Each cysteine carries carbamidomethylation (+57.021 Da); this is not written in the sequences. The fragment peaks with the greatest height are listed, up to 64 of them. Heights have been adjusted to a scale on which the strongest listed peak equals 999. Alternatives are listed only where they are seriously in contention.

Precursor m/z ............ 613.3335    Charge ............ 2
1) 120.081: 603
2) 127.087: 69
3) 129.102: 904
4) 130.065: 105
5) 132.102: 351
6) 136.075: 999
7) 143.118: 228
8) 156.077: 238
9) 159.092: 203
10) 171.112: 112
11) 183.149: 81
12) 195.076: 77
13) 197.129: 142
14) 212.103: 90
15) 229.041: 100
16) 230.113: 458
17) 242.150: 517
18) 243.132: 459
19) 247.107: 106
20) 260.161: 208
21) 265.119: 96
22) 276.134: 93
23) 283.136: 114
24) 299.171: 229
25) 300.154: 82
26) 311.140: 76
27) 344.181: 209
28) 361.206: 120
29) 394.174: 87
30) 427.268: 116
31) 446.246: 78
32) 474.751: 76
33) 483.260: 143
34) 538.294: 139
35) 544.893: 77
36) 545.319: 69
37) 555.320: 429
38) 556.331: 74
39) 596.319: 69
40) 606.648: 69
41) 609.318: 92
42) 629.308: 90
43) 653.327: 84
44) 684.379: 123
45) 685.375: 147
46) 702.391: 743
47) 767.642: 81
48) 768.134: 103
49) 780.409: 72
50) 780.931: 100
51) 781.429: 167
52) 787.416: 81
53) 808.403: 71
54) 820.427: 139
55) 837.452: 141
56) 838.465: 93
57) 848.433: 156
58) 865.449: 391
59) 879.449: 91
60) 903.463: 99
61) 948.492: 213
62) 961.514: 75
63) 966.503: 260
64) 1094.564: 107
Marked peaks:
ion	m/z
immonium Y	136.075
b6	702.391
immonium F	120.081
y2-H2O	242.150
y2-NH3	243.132
int. TQ	230.113
b5	555.320
b7	865.449
y1	132.102
b8	966.503
int. QGI	299.171
int. GI-CO	143.118
b8-H2O	948.492
y3-NH3	344.181
y2	260.161
b7-NH3	848.433
b6-NH3	685.375
b5-NH3	538.294
b6-H2O	684.379
y3	361.206
b4	427.268
int. GI	171.112
b9	1094.564
int. YT-H2O	247.107
int. YT	265.119
int. QF	276.134
int. TQ-H2O	212.103
y5-H2O	653.327
b8-H2O^2	474.751
int. FY	311.140
Putative peptide: KQGIQFYTQL (confident)
Modified residues: none
Molecular formula: C57H88N14O16
Theoretical neutral mass: 1224.6503 Da
Cleavages seen: 6 of 9
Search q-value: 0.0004
Protein match: Methylmalonate-semialdehyde/malonate-semialdehyde dehydrogenase [acylating], mitochondrial (ALDH6A1, Q02252)
Residues: 500-509
Observed mass: 1224.652 Da
Residues the ladder does not order: K1-I4

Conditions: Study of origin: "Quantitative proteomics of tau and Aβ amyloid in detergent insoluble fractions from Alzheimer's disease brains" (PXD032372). Organism of origin: Homo sapiens. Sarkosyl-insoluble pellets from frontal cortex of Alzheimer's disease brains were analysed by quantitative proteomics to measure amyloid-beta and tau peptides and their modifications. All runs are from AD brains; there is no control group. Sample conditions: material: frontal cortex; clinical group: Alzheimer's disease. Digestion of the proteins employed Lys-N. Fragmentation was carried out by HCD, with Orbitrap Eclipse as the instrument.